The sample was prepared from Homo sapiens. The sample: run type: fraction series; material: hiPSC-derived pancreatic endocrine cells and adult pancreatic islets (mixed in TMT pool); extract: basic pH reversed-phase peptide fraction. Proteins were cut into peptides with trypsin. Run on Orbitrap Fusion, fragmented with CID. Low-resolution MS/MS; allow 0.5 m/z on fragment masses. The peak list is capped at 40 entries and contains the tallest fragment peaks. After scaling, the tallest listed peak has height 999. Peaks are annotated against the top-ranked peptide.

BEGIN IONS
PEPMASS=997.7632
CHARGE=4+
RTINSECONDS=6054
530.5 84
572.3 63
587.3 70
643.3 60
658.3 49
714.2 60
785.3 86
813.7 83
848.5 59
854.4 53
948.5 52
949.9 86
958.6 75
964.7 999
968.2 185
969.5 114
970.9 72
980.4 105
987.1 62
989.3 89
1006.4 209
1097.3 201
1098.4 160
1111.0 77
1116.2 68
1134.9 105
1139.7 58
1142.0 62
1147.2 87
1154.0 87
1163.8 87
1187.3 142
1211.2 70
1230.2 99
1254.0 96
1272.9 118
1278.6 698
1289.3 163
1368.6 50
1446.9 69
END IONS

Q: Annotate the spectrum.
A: 964.7 b27^3 | 1006.4 b19^2 | 1097.3 y10 | 968.2 y9 | 1098.4 y10+i | 969.5 b9-H2O | 980.4 y18-H2O^2 | 989.3 y18^2 | 1147.2 y21^2 | 785.3 b7 | 813.7 b23^3 | 587.3 y4 | 572.3 b4 | 643.3 b5 | 714.2 b6 | 848.5 b16^2 | 1139.7 y33^3 | 948.5 b18^2 | 658.3 y5

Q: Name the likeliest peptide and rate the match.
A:
  [TMT6plex]-AEAAAAAMATPARPGEAEDAAERPLQDEPAAAAGPGK[TMT6plex] 0.99

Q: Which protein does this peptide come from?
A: Zinc finger CCHC domain-containing protein 3 (ZCCHC3, Q9NUD5), residues 126 to 162.

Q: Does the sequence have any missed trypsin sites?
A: No.

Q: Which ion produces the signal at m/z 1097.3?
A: m/z 1097.3 is identified as y10, representing the last 10 residues (EPAAAAGPGK), charge 1+.

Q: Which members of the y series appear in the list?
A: y4, y5, y9, y10, y18, y21 and y33.